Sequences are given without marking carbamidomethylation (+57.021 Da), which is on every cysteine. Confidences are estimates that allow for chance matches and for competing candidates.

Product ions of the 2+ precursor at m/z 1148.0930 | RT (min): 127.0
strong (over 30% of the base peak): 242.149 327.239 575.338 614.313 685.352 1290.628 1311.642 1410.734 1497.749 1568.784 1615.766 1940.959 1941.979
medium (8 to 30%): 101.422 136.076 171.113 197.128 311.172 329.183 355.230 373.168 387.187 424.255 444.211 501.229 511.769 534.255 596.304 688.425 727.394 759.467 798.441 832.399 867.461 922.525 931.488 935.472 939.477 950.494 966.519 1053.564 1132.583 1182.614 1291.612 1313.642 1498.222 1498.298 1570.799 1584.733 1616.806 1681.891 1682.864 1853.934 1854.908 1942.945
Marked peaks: 575.338 (y5) | 688.425 (y6 +L) | 759.467 (y7 +A) | 922.525 (y8 +Y) | 1053.564 (y9 +M) | 1182.614 (y10 +E) | 1311.642 (y11 +E) | 1410.734 (y12 +V) | 1497.749 (y13 +S) | 1568.784 (y14 +A) | 1681.891 (y15 +L) | 1853.934 (y17 +GD) | 1940.959 (y18 +S) | 171.113 (b2 +IG) | 242.149 (b3 +A) | 355.230 (b4 +I) | 614.313 (b7 +SGD) | 727.394 (b8 +L) | 798.441 (b9 +A) | 424.255 (b5-H2O) | 596.304 (b7-H2O) | 867.461 (b10-H2O) | 966.519 (b11-H2O) | 327.239 (a4) | 329.183 (int GAIS) | 387.187 (int DLAS) | 136.076 (imm. Y)
Peptide: IGAISGDLASVEEMYALSELVK (prob. 75%); alternatively IGAISGDLASVEEM[Oxidation]FALSELVK (prob. 25%)
Measured neutral mass: 2294.171 Da

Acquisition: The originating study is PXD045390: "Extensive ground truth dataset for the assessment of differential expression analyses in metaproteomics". For digestion, trypsin was used. The spectra come from Orbitrap Exploris 480, and fragmentation was by HCD.